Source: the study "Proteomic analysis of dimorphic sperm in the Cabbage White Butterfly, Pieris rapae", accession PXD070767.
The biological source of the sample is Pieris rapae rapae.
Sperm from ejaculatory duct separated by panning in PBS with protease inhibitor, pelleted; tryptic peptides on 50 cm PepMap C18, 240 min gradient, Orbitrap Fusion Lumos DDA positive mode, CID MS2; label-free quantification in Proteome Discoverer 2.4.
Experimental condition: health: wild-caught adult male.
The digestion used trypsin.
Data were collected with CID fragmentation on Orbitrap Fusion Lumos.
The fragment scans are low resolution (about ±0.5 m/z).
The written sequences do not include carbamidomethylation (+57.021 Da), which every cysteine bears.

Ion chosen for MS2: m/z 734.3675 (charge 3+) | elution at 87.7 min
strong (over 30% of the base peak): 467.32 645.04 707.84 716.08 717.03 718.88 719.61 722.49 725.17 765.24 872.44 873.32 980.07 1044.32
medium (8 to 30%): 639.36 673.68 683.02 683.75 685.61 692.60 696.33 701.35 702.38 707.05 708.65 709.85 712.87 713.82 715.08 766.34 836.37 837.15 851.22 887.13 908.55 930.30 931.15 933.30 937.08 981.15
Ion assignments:
467.32,y7^2
683.02,y11^2 or b13^2
718.88,y12^2
765.24,b7
766.34,b7 iso1
836.37,y6 or b8
930.30,y16^2
933.30,y7
1044.32,y18^2
Proposed sequence: IDIPNLVASTEDPPQYCIR (confidence 0.90)
PTMs: only the fixed ones
Elemental formula: C96H153N25O32S
Matched intensity: 26%
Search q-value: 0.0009
Neutral mass: 2200.081 Da
Order taken from the database: D2-I3, P4-V7, A8-D12, P13-R19